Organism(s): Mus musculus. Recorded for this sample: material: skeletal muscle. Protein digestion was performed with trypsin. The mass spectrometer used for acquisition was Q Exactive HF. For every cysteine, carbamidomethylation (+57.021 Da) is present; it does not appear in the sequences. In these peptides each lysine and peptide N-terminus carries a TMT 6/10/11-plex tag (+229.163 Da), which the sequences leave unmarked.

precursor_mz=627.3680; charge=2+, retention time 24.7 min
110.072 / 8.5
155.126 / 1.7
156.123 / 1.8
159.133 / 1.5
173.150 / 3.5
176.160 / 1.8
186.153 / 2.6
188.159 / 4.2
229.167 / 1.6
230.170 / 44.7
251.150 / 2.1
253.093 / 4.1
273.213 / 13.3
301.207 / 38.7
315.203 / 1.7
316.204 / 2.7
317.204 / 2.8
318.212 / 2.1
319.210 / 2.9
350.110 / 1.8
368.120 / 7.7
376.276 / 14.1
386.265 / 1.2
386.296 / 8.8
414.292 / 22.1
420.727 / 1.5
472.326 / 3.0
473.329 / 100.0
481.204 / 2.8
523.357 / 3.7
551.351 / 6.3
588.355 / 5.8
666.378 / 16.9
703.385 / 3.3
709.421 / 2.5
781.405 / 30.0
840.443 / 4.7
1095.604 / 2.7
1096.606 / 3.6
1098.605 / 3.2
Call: AIHDDPK
Conf.: 99%
Competing matches: none close
Calculated mass: 1252.7181 Da; Error: +2.6 ppm; Explained intensity: 87%; Cleavages seen: 6 of 6; From protein: Nebulin (Neb, A0A571BF58); Protein positions: 3534-3540; Protein's organism: Mus musculus; Stretches of unproven order: none
What each peak is: 110.072 imm(H), 230.170 intact tag, 251.150 internal IH, 253.093 internal HD, 273.213 a1, 301.207 b1, 368.120 internal HDD, 376.276 y1, 386.296 a2, 414.292 b2, 420.727 y5++, 473.329 y2, 481.204 internal IHDD, 523.357 a3, 551.351 b3, 588.355 y3, 666.378 b4, 703.385 y4, 781.405 b5, 840.443 y5